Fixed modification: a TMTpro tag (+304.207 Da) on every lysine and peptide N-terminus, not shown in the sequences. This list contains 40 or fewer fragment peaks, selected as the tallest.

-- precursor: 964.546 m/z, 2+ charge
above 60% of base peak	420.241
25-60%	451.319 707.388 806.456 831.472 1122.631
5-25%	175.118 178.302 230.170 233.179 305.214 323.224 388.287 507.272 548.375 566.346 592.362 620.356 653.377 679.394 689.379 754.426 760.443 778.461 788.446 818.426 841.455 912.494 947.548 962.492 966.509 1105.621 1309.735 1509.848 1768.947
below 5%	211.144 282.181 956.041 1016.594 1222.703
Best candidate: N[Deamidated]SISVPIASTSDK
ID confidence: very high, 99%
Mods: deamidation on N1 | Molecular formula: C71[13C]14H144N16[15N]4O29 | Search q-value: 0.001 | From protein: Perilipin-1 (Plin1, Q8CGN5) | Location: 129-141 | Protein's organism: Mus musculus | Observed mass: 1927.077 Da | Stretches of unproven order: P6-I7
Annotated peaks: int(PI) 211.144, int(PIA) 282.181, whole tag 305.214, b1 420.241, y1 451.319, b2 507.272, y2 566.346, a3 592.362, b3 620.356, y3 653.377, a4 679.394, b4-H2O 689.379, b4 707.388, y4 754.426, a5 778.461, b5-H2O 788.446, b5 806.456, y5 841.455, y6 912.494, b7 1016.594, y8 1122.631

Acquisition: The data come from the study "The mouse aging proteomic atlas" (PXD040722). Derived from Mus musculus. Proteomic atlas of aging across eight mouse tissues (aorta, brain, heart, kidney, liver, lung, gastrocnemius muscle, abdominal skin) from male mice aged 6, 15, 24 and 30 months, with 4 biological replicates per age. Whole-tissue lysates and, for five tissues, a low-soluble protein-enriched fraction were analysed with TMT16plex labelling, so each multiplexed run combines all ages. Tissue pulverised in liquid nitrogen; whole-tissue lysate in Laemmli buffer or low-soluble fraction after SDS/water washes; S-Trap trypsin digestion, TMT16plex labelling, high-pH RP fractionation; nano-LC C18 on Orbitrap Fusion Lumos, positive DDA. Sample details: strain: C57BL/6J; genotype: wild type; mixed in run: ages 6, 15, 24 and 30 months. Proteolytic enzyme: trypsin. MS used: Orbitrap Fusion Lumos.